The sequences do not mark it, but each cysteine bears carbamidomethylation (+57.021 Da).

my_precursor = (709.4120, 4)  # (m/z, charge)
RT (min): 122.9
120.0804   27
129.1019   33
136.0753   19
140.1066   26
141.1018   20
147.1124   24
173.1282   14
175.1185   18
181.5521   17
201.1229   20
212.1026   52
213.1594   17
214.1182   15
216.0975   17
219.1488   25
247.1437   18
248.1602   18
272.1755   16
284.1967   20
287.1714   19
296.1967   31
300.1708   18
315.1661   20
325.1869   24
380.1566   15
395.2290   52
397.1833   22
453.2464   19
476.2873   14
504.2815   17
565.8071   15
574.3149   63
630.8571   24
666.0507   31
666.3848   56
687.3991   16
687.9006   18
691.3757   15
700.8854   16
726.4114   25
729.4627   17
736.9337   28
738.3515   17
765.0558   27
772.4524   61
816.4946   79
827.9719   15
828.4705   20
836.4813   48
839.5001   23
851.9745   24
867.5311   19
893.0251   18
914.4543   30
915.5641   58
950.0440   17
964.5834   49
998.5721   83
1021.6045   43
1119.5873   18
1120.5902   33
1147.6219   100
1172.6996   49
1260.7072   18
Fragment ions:
1147.62  y9+
998.57  y17++
574.31  y9++
772.45  y13++
666.38  y17+++ iso1
836.48  y14++
129.10  y1-H2O+
666.05  y17+++
296.20  b3-H2O+
736.93  y12++
726.41  b8+
630.86  y10++
147.11  y1+
325.19  int(LPN)
839.50  b9+
828.47  y14-NH3++ iso1
284.20  int(AVL)
201.12  b2+
453.25  int(PNIQ)
687.90  y11++ iso1
893.03  y15++
1260.71  y10+
738.35  y6+
950.04  y16++
687.40  y11++
214.12  int(GGV)
565.81  y9-NH3++
827.97  y14-NH3++
173.13  a2+
Sequences that fit:
1. VTIAQGGVLPNIQAVLLPK[Propionyl]KTESHHK: 0.60
2. VTIAQGGVLPNIQAVLLPKK[Propionyl]TESHHK: 0.30
The site of the modification is ambiguous.

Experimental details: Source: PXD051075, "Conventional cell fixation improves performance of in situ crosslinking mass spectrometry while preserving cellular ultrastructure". The study covers Escherichia coli and Homo sapiens. Proteins were digested with trypsin. Fragmentation by HCD; spectra measured on Orbitrap Eclipse.